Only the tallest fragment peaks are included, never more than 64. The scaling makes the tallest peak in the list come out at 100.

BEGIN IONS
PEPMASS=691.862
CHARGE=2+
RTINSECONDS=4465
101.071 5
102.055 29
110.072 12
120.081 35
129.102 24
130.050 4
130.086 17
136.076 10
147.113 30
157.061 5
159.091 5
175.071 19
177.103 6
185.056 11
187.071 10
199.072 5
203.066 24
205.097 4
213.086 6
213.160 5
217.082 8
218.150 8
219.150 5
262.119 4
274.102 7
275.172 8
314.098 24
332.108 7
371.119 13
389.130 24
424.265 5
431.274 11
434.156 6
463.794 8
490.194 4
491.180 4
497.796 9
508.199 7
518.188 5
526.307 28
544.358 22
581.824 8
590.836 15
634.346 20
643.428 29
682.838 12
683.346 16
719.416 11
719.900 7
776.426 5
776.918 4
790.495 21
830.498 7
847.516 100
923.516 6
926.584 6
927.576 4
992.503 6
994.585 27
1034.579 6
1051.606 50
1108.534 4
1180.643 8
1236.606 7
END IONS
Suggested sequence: DSEGFGFVLRGAK (very strong)
Modifications: none; Intensity explained: 82%; Cleavages seen: 12 of 12; From protein: SH3 and multiple ankyrin repeat domains protein 1 (Shank1, D3YZU1); Location: 670-682; Measured neutral mass: 1381.709 Da
Fragment ions: y1 = 147.113, y2 = 218.150, y3 = 275.172, y4 = 431.274, y5 = 544.358, y6 = 643.428, y7 = 790.495, y8 = 847.516, y8^2 = 424.265, y9 = 994.585, y9^2 = 497.796, y10 = 1051.606, y10^2 = 526.307, y11 = 1180.643, y12^2 = 634.346, b2 = 203.066, b3 = 332.108, b4 = 389.130, b10 = 1108.534, b12 = 1236.606, y1-H2O = 129.102, y1-NH3 = 130.086, y8-NH3 = 830.498, y10-NH3 = 1034.579, y11-H2O^2 = 581.824, b2-H2O = 185.056, b3-H2O = 314.098, b4-H2O = 371.119, b5-H2O = 518.188, a2 = 175.071, p-NH3^2 = 683.346, internal GF-CO = 177.103, internal EG = 187.071, internal SE-H2O = 199.072, internal GF = 205.097, internal VL = 213.160, internal SE = 217.082, internal GFG = 262.119, internal SEG = 274.102, immonium E = 102.055, immonium F = 120.081

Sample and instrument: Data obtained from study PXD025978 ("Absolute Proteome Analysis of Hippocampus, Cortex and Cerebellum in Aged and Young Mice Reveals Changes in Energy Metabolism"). The specimen is from Mus musculus. Experimental condition: strain: C57BL/10J; extract: SDS lysate, MED FASP LysC and trypsin digest. Digestion was done with trypsin. MS2 spectra: HCD, acquired on Q Exactive HF.